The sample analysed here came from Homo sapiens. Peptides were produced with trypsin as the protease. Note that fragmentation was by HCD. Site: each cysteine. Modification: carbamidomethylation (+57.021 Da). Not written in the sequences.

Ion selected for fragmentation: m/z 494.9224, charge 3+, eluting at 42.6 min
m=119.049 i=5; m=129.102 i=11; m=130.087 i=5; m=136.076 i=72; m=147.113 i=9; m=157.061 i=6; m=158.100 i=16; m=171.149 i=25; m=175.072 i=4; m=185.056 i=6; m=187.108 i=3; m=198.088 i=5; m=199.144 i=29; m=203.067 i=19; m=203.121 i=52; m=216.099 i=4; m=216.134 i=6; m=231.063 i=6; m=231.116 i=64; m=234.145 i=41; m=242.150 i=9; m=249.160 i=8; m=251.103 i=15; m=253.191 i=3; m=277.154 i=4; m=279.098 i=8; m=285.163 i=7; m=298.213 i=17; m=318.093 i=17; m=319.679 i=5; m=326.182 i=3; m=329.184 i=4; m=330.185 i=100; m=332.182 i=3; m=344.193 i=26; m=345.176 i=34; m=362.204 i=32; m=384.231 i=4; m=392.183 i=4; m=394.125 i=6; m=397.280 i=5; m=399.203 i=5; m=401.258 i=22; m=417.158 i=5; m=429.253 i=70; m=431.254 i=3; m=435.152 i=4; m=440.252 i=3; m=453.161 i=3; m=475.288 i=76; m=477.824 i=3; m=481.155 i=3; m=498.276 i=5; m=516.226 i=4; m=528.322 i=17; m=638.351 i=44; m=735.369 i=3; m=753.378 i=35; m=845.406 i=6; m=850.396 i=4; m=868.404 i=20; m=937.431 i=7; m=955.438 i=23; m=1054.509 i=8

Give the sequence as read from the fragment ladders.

The precursor ion at m/z 494.9224 carries charge 3+, so its neutral mass is 1481.745 Da.

Reading the y ions from the C-terminus, with water plus a proton (19.018) as the start:
y1 147.113: +128.095 = K
y2 234.145: +87.032 = S
y3 362.204: +128.059 = Q
y4 475.288: +113.084 = L/I
y5 638.351: +163.063 = Y
y6 753.378: +115.027 = D
y7 868.404: +115.026 = D
y8 955.438: +87.034 = S
y9 1054.509: +99.071 = V
From the last y ion up to MH+: 428.24 = a gap, not read here

b series, read from the N-terminus, beginning at a proton (1.007):
b2 231.116: +230.109 = a gap that could be E + T, or M + V
b3 330.185: +99.069 = V
b4 429.253: +99.068 = V
b5 528.322: +99.069 = V
b? 845.406: +317.084 = a gap, not read here

Putting the steps together: [gap 230.109]VVVSDDYLQSK. This is not a full sequence. Each L may be isoleucine.

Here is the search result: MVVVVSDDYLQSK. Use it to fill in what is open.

The gap of 230.109 is MV, calculated 230.109.
Whole peptide: calculated 1481.744 Da, measured 1481.745.

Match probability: 99%
Ion assignments: y1-H2O 129.10; y1-NH3 130.09; Y immonium 136.08; y1 147.11; int VV-CO 171.15; int SD-CO 175.07; int SD-H2O 185.06; int VS 187.11; int QS-H2O 198.09; int VV 199.14; int SD 203.07; a2 203.12; int QS 216.10; y2-H2O 216.13; int DD 231.06; b2 231.12; y2 234.15; int LQ 242.15; int YL-CO 249.16; int DY-CO 251.10; int YL 277.15; int DY 279.10; int VVV 298.21; int SDD 318.09; y5++ 319.68; int LQS 329.18; b3 330.19; y3-H2O 344.19; y3-NH3 345.18; y3 362.20; int DYL 392.18; int DDY 394.13; int VVVV 397.28; a4 401.26; b4 429.25; y4 475.29; int SDDY 481.16; b5 528.32; y5 638.35; y6-H2O 735.37; y6 753.38; b8 845.41; y7-H2O 850.40; y7 868.40; y8-H2O 937.43; y8 955.44; y9 1054.51